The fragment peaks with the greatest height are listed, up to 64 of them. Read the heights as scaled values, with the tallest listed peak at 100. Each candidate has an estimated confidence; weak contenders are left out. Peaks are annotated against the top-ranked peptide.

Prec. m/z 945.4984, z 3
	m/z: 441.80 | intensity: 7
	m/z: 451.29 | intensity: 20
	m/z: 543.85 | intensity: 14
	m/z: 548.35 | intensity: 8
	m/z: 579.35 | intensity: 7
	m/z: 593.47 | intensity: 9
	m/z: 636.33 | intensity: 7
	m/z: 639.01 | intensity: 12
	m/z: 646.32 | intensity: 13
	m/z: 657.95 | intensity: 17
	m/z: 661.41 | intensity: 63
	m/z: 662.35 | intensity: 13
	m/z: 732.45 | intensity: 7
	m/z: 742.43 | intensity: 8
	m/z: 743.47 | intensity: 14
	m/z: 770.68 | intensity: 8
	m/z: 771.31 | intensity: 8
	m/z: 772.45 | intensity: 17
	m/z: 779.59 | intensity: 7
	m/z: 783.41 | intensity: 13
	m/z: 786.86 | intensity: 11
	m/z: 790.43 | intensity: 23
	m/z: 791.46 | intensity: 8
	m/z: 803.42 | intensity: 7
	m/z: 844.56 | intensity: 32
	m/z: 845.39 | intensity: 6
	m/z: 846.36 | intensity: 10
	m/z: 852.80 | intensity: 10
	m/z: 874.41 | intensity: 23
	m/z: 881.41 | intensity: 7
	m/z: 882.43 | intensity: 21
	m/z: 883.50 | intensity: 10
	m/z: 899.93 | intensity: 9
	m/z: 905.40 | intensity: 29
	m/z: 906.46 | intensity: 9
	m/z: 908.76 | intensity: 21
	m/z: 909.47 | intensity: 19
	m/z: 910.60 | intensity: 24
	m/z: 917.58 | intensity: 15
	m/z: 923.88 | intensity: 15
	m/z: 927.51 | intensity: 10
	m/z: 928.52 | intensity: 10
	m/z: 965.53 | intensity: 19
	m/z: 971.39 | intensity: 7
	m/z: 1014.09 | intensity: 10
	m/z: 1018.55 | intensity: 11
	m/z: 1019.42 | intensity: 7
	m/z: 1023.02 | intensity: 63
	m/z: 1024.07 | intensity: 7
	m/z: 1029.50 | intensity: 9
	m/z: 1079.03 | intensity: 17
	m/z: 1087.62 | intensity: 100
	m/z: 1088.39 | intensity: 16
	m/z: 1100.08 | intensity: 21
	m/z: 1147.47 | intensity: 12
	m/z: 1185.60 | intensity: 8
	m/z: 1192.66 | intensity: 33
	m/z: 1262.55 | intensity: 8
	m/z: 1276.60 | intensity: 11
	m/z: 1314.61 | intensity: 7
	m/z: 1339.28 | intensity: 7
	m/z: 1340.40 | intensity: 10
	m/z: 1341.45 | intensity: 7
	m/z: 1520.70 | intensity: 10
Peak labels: 451.29 y1, 661.41 y3, 790.43 y4, 905.40 y5, 1018.55 y6, 1147.47 y7, 1262.55 y8, 732.45 y10^2, 1520.70 y11, 646.32 b3, 783.41 b4, 882.43 b5, 441.80 b5^2, 1029.50 b6, 543.85 b7^2, 1185.60 b8, 593.47 b8^2, 1314.61 b9, 657.95 b9^2, 743.47 b11^2, 786.86 b12^2, 844.56 b13^2, 908.76 b14^2, 965.53 b15^2, 1023.02 b16^2, 1087.62 b17^2, 1192.66 b19^2, 772.45 y4-H2O, 899.93 b14-H2O^2, 1014.09 b16-H2O^2, 662.35 y3 isotope, 791.46 y4 isotope, 883.50 b5 isotope, 906.46 y5 isotope, 1019.42 y6 isotope
Match: (tmtpro)-QNVHVFGVEGNSDELDEPIK(tmtpro), 0.99
Calculated mass: 2833.4743 Da | Share of listed intensity explained: 68% | Bond coverage: 16 of 19 | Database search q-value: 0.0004 | Protein match: Threonine synthase-like 2 (THNSL2, Q86YJ6) | Location: 184-203 | Species: Homo sapiens | Stretches of unproven order: Q1-V3, P18-I19

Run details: The sample was sourced from Homo sapiens. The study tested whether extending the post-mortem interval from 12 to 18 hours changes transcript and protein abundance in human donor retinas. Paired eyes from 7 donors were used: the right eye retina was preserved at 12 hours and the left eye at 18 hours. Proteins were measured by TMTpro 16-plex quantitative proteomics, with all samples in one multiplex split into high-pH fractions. Sample conditions: material: retina (macular punch inferior to fovea); mixed in multiplex: post-mortem interval 12 h and 18 h, 7 donors; fraction: high pH fraction 22% acetonitrile. Enzymatic digestion was performed using trypsin. The spectra come from Orbitrap Eclipse, and fragmentation was by CID. Fragment masses are of low resolution, good to about 0.5 m/z.